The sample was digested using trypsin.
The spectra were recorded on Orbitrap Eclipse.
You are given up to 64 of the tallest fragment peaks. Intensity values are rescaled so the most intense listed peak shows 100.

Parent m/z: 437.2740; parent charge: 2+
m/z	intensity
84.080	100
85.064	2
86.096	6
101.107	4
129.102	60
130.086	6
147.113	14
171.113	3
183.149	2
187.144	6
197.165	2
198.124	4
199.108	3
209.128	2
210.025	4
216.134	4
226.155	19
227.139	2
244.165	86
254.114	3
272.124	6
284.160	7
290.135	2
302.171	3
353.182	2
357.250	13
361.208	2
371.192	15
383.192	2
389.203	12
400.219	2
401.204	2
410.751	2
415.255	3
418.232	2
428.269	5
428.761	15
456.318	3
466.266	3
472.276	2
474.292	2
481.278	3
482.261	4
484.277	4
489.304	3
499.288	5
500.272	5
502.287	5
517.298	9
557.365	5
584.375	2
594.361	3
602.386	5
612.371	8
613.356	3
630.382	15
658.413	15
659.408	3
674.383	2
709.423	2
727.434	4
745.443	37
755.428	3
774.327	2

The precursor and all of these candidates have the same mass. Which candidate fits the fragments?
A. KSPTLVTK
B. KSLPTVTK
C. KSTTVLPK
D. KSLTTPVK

Best fit: C

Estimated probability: 99%
Interpreted peaks: y1 at 147.113, y2 at 244.165, y3 at 357.250, y4 at 456.318, y5 at 557.365, y6 at 658.413, y7 at 745.443, b2 at 216.134, b4 at 418.232, b5 at 517.298, b6 at 630.382, b7 at 727.434, y1-H2O at 129.102, y1-NH3 at 130.086, y2-H2O at 226.155, y2-NH3 at 227.139, b2-H2O at 198.124, b2-NH3 at 199.108, b4-H2O at 400.219, b4-NH3 at 401.204, b5-H2O at 499.288, b5-NH3 at 500.272, b6-H2O at 612.371, b6-NH3 at 613.356, b7-H2O at 709.423, a1 at 101.107, a5 at 489.304, a6 at 602.386, precursor-H2O++ at 428.269, precursor-NH3++ at 428.761, int(STT-H2O) at 272.124, int(TTV-H2O) at 284.160, int(STT) at 290.135, int(TTV) at 302.171, int(STTV) at 389.203, int(TTVL) at 415.255, imm K-NH3 at 84.080, imm L/I at 86.096